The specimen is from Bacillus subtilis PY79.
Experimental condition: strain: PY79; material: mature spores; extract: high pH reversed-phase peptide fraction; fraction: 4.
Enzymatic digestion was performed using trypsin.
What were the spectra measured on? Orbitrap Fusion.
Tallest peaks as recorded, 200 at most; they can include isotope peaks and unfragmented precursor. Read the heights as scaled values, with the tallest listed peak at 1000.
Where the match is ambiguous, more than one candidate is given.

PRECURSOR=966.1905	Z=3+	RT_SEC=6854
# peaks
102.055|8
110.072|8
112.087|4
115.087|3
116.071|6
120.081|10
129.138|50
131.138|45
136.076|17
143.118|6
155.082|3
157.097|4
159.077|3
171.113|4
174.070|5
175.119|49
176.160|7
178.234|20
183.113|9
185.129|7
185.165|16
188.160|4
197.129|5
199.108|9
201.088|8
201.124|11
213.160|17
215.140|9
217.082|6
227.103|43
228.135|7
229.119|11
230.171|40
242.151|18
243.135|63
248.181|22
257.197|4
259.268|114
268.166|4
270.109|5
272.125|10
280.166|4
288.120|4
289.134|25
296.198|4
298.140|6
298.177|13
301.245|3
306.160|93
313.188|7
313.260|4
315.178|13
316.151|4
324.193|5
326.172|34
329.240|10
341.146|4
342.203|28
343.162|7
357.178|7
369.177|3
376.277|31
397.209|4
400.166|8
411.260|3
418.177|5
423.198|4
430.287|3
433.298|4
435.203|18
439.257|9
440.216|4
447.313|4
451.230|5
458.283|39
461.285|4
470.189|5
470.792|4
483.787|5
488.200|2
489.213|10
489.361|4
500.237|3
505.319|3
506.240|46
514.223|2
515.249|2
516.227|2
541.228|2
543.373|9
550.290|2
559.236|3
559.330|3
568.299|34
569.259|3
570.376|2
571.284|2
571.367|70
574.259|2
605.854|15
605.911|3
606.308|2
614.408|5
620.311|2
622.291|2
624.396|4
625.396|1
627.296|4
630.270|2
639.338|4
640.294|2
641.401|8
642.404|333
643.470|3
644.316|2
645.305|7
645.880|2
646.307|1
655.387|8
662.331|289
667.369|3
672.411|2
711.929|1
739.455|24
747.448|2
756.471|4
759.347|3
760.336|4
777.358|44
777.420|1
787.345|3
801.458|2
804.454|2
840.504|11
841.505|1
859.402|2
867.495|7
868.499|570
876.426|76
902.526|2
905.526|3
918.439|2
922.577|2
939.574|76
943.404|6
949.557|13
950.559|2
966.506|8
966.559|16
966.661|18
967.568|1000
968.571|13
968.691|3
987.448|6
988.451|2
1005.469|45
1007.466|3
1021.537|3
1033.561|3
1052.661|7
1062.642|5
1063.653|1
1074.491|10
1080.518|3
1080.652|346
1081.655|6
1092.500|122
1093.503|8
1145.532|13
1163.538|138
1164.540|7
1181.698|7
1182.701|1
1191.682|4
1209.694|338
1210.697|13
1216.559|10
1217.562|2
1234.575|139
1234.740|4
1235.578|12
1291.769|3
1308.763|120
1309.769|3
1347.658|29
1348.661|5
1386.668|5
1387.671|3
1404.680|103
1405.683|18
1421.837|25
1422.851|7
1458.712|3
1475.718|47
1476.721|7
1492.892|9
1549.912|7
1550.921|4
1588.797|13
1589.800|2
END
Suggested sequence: [+229.1629]-VEIAPEVIEVIAGIAASEVDGVAEMR
P(correct): 99%
Modifications: a TMT 6/10/11-plex tag on the N-terminus; Precursor error: +1.1 ppm; Backbone bonds with an ion: 23 of 25; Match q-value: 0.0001; Source protein: Uncharacterized protein YqhY (yqhY, P54519); Protein positions: 19-44; Residues the ladder does not order: V7-I8, G21-V22
Matched peaks: 102.06 = imm(E), 112.09 = imm(R-NH3), 129.14 = tag reporter, 131.14 = tag reporter, 143.12 = int(GI-CO), 157.10 = int(GV), 159.08 = int(AS), 171.11 = int(GI), 175.12 = y(1), 185.13 = int(IA), 185.17 = int(VI-CO), 199.11 = int(PE-CO), 201.09 = int(AE), 201.12 = int(EV-CO), 213.16 = int(VI), 215.14 = int(EI-CO), 217.08 = int(SE), 227.10 = int(PE), 228.14 = int(GVA), 229.12 = int(EV), 230.17 = intact tag, 242.15 = int(IAG), 243.14 = int(EI), 270.11 = int(ASE-H2O), 272.13 = int(VDG), 288.12 = int(ASE), 289.13 = y(2)-NH3, 298.14 = int(APE), 301.25 = a(1), 306.16 = y(2), 313.19 = int(AGIA), 316.15 = int(SEV), 324.19 = int(EVI-H2O), 326.17 = int(PEV), 329.24 = b(1), 342.20 = int(EVI), 343.16 = int(DGVA), 357.18 = int(GVAE), 397.21 = int(APEV), 418.18 = y(3)-NH3, 430.29 = a(2), 435.20 = y(3), 439.26 = int(PEVI), 458.28 = b(2), 489.21 = y(4)-NH3, 506.24 = y(4), 543.37 = a(3), 568.30 = int(PEVIE), 571.37 = b(3), 614.41 = a(4), 624.40 = b(4)-H2O, 625.40 = b(4)-H2O iso1, 642.40 = b(4), 644.32 = y(6)-H2O, 645.31 = y(6)-NH3, 646.31 = y(6)-NH3 iso1, 662.33 = y(6), 667.37 = int(PEVIEV), 739.46 = b(5), 759.35 = y(7)-H2O, 760.34 = y(7)-NH3, 777.36 = y(7), 840.50 = a(6), 841.51 = a(6) iso1, 859.40 = y(8)-NH3, 868.50 = b(6), 876.43 = y(8), 949.56 = b(7)-H2O, 950.56 = b(7)-H2O iso1, 1005.47 = y(9), 1052.66 = a(8), 1062.64 = b(8)-H2O, 1063.65 = b(8)-H2O iso1, 1074.49 = y(10)-H2O, 1080.65 = b(8), 1081.66 = b(8) iso1, 1092.50 = y(10), 1093.50 = y(10) iso1, 1145.53 = y(11)-H2O, 1163.54 = y(11), 1164.54 = y(11) iso1, 1181.70 = a(9), 1182.70 = a(9) iso1, 1191.68 = b(9)-H2O, 1209.69 = b(9), 1210.70 = b(9) iso1, 1216.56 = y(12)-H2O, 1217.56 = y(12)-H2O iso1, 1234.58 = y(12), 1235.58 = y(12) iso1, 1308.76 = b(10), 1309.77 = b(10) iso1, 1347.66 = y(13), 1348.66 = y(13) iso1, 1386.67 = y(14)-H2O, 1387.67 = y(14)-H2O iso1, 1404.68 = y(14), 1405.68 = y(14) iso1, 1421.84 = b(11), 1422.85 = b(11) iso1, 1475.72 = y(15), 1476.72 = y(15) iso1, 1492.89 = b(12), 1549.91 = b(13), 1550.92 = b(13) iso1, 1588.80 = y(16), 1589.80 = y(16) iso1